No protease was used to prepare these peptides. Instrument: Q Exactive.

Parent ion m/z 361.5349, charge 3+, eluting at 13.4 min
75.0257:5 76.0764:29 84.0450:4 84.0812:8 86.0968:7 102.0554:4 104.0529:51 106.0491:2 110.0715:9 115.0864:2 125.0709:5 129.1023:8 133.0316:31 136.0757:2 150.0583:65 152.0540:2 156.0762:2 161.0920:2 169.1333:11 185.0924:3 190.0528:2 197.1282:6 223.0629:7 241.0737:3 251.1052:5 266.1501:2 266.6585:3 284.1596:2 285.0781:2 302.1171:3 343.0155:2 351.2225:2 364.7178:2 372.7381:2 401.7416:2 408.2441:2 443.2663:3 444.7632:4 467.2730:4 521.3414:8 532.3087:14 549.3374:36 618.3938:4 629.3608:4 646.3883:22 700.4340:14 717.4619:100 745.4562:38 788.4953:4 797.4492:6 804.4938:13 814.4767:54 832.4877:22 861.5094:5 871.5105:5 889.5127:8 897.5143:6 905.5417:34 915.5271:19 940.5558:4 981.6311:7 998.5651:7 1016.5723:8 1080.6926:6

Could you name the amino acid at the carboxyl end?
M = methionine.

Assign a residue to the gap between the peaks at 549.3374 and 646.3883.
Spacing 97.0509 -> proline (P), residue mass 97.0528.

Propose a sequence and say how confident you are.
{"RRVHPVSTM": "99%"}

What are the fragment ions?
imm. M 104.05
imm. H 110.07
y1 150.06
internal PV-CO 169.13
internal PV 197.13
y2 251.11
internal PVS-H2O 266.15
b4-NH3++ 266.66
internal PVS 284.16
b6-NH3++ 364.72
b8++ 467.27
a4 521.34
b4-NH3 532.31
b4 549.34
a5 618.39
b5-NH3 629.36
b5 646.39
a6 717.46
b6 745.46
a7 804.49
b7-H2O 814.48
b7 832.49
b8-H2O 915.53

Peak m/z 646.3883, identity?
Peak m/z 646.3883 -> b5: the first 5 residues (RRVHP), charge 1+.

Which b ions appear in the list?
b4, b5, b6, b7 and b8.

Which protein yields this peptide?
L-lactate dehydrogenase C chain (LDHC, P07864), residues 268 to 276; number of other genes with the same peptide: 1.